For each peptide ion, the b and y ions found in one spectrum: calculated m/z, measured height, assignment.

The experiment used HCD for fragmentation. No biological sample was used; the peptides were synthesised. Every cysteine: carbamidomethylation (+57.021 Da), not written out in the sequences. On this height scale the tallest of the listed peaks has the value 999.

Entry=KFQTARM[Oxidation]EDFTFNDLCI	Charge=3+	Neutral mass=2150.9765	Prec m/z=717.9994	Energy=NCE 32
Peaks
132.102 | 346 (y1); 276.171 | 64 (b2); 292.133 | 999 (y2); 404.229 | 39 (b3); 562.264 | 116 (b9^2+)
635.798 | 106 (b10^2+); 686.322 | 421 (b11^2+); 759.856 | 199 (b12^2+); 816.877 | 199 (b13^2+); 874.391 | 917 (b14^2+)
874.885 | 911 (y14^2+); 930.933 | 144 (b15^2+); 1008.493 | 34 (b8); 1123.520 | 56 (b9); 1371.636 | 25 (b11)
$$$$

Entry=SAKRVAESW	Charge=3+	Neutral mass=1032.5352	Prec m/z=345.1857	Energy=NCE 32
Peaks
159.076 | 828 (b2); 205.097 | 999 (y1); 307.193 | 371 (b6^2+); 371.714 | 734 (b7^2+); 415.230 | 631 (b8^2+)
443.272 | 636 (b4); 542.341 | 359 (b5); 613.378 | 639 (b6); 742.421 | 625 (b7)
$$$$

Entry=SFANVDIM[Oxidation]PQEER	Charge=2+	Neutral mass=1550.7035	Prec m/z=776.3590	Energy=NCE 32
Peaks
175.119 | 87 (y1); 235.108 | 495 (b2); 304.162 | 117 (y2); 306.145 | 199 (b3); 420.188 | 190 (b4)
433.204 | 65 (y3); 459.721 | 5 (y7^2+); 519.256 | 147 (b5); 561.263 | 30 (y4); 566.769 | 7 (y9^2+)
634.283 | 43 (b6); 658.315 | 999 (y5); 659.309 | 184 (y11^2+); 747.367 | 29 (b7); 805.351 | 415 (y6)
894.403 | 16 (b8); 918.435 | 268 (y7); 1033.462 | 728 (y8); 1132.530 | 184 (y9); 1246.573 | 121 (y10)
1317.610 | 78 (y11)
$$$$

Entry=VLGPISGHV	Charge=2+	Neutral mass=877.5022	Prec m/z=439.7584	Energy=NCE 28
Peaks
118.086 | 4 (y1); 213.160 | 240 (b2); 255.145 | 96 (y2); 256.645 | 3 (y5^2+); 270.181 | 52 (b3)
305.171 | 227 (y6^2+); 312.167 | 81 (y3); 333.682 | 105 (y7^2+); 390.224 | 30 (y8^2+); 399.199 | 230 (y4)
512.283 | 105 (y5); 609.336 | 148 (y6); 666.357 | 999 (y7); 761.430 | 10 (b8); 779.441 | 141 (y8)
$$$$

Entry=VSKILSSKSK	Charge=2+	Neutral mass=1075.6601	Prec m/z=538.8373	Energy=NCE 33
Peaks
147.113 | 999 (y1); 234.145 | 282 (y2); 315.203 | 169 (b3); 428.287 | 250 (b4); 445.787 | 252 (y8^2+)
449.272 | 92 (y4); 489.303 | 421 (y9^2+); 536.304 | 385 (y5); 649.388 | 795 (y6); 762.472 | 691 (y7)
977.599 | 123 (y9)
$$$$

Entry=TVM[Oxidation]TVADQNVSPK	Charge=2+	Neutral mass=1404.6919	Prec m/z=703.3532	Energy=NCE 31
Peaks
147.113 | 105 (y1); 201.123 | 245 (b2); 244.166 | 273 (y2); 331.198 | 387 (y3); 348.159 | 277 (b3)
430.266 | 30 (y4); 449.206 | 126 (b4); 544.309 | 63 (y5); 548.275 | 29 (b5); 603.295 | 81 (y11^2+)
672.367 | 181 (y6); 787.394 | 271 (y7); 858.432 | 999 (y8); 957.500 | 323 (y9); 1058.548 | 390 (y10)
1205.583 | 176 (y11)
$$$$